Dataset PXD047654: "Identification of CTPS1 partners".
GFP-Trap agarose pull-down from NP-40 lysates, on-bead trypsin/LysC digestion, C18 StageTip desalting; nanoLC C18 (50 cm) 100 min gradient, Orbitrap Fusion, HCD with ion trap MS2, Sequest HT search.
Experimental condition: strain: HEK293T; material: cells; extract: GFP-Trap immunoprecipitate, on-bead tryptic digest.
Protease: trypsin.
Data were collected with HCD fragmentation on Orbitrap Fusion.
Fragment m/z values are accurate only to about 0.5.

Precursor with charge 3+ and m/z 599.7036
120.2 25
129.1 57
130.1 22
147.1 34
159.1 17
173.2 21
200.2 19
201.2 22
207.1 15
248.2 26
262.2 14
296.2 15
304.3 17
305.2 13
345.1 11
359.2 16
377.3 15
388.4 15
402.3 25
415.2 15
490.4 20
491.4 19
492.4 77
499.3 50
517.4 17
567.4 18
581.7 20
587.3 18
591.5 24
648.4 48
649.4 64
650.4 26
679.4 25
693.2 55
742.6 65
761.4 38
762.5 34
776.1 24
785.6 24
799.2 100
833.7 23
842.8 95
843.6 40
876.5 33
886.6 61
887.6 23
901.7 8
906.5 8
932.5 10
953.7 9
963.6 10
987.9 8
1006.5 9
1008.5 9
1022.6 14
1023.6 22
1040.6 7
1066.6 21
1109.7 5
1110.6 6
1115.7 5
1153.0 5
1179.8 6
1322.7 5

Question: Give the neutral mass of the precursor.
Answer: From (m/z − 1.00728) × 3 we get 1796.089 Da.

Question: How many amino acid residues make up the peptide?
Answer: 17 residues in total.

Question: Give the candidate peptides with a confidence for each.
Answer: LSLVIRSPSLLQSGAKK (99%)

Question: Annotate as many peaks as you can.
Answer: 129.1: y1-H2O; 147.1: y1; 173.2: a2; 201.2: b2; 296.2: b3-H2O; 490.4: y5; 581.7: b11-H2O 2+; 693.2: y13 2+; 742.6: y14 2+; 799.2: y15 2+; 833.7: y16-H2O 2+; 842.8: y16 2+; 953.7: b9; 1066.6: b10; 1115.7: y11; 1179.8: b11